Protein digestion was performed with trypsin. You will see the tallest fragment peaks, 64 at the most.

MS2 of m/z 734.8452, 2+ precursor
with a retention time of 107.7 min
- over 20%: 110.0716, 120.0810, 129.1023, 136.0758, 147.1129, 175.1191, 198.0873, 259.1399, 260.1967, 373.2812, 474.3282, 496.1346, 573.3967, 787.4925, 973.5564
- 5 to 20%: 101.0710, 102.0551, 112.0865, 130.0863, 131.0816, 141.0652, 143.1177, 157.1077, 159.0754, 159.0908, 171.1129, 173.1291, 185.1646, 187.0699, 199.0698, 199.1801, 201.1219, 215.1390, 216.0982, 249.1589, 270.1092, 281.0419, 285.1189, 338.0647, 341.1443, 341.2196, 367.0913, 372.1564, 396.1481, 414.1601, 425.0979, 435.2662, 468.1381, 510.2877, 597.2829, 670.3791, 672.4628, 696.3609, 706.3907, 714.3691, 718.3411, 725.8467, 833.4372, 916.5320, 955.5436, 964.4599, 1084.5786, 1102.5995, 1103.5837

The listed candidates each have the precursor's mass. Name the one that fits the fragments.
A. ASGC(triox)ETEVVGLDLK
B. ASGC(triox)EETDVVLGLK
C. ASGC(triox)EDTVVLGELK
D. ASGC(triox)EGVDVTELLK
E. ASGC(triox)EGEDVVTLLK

ASGC(triox)EGEDVVTLLK, option E. Matched b and y ions by option: 8 for A, 8 for B, 8 for C, 10 for D and 14 for E.

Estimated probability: 0.90
Fragment annotation: imm E (102.0551), y1-H2O (129.1023), y1-NH3 (130.0863), a2 (131.0816), b2-H2O (141.0652), y1 (147.1129), b2 (159.0754), internal-VT-CO (173.1291), internal-EG (187.0699), b3-H2O (198.0873), internal-VT (201.1219), internal-TL (215.1390), b3 (216.0982), y2 (260.1967), internal-C(triox)E (281.0419), internal-GC(triox)E (338.0647), b4 (367.0913), y3 (373.2812), internal-SGC(triox)E (425.0979), a5 (468.1381), y4 (474.3282), b5 (496.1346), y5 (573.3967), y6 (672.4628), prec-H2O^2+ (725.8467), y7 (787.4925), y8 (916.5320), y9-H2O (955.5436), y9 (973.5564), y10-H2O (1084.5786), y10 (1102.5995)